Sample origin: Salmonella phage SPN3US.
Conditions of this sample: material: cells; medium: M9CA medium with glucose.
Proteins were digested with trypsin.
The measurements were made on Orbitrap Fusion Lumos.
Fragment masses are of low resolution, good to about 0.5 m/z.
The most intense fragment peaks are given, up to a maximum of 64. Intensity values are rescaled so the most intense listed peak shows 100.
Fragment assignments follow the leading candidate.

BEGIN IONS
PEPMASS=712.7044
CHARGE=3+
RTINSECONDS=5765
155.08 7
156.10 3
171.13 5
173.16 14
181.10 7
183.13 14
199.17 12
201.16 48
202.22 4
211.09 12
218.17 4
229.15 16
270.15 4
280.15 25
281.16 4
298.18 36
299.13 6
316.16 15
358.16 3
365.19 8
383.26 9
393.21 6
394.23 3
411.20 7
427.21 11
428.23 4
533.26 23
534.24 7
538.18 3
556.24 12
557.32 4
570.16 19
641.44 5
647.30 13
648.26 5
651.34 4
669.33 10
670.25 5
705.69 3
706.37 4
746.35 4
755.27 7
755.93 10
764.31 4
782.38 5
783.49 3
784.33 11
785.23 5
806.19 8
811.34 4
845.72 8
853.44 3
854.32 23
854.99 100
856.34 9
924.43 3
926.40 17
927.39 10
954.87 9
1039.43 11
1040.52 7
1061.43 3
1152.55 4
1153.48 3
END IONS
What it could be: no reliable match
Observed mass: 2135.091 Da